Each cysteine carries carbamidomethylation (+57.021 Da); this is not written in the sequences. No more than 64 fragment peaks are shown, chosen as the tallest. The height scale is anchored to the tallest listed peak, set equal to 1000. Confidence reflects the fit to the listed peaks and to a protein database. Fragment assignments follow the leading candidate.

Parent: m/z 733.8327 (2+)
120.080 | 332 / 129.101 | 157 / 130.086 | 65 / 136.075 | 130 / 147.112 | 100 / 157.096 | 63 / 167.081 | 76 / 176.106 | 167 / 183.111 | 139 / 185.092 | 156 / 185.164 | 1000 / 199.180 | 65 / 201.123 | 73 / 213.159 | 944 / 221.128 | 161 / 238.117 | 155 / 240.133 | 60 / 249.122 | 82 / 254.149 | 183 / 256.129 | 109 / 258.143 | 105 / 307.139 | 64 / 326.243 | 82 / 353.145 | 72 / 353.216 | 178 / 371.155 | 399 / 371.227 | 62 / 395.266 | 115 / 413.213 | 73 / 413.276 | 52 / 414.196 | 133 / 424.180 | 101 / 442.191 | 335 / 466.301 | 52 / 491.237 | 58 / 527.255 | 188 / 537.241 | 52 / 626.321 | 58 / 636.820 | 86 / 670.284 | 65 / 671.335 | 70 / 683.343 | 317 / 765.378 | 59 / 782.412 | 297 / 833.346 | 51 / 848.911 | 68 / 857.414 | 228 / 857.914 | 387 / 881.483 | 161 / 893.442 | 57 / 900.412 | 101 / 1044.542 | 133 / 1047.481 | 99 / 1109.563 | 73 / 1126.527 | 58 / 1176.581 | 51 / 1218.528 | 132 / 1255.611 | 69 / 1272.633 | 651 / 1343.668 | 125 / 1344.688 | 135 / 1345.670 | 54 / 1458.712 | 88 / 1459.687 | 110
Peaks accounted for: 120.080: imm. F, 129.101: y1-18, 130.086: y1-17, 136.075: imm. Y, 147.112: y1, 221.128: a2, 249.122: b2, 442.191: y7-17^2, 671.335: y5, 900.412: y7, 1047.481: y8, 1218.528: y10
Proposed peptide: FTGNFNDYDFVK
Chance of being right: 0.90
Calculated mass: 1465.6514 Da; Precursor error: -0.4 ppm; Matched intensity: 17%; Protein: Endoplasmic reticulum resident protein 44.2 (erp-44.2, Q17688); Organism: Caenorhabditis elegans; Measured neutral mass: 1465.651 Da; Order not shown by the fragments: F1-T2, G3-N4, N6-D7, Y8-V11

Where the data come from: The sample derives from Caenorhabditis elegans. Conditions of this sample: material: embryos; treatment: heat stress (26 °C); extract: GFP-Trap immunoprecipitation. Digested with trypsin. The peptide ions were fragmented by HCD; the mass spectrometer was Orbitrap Exploris 480.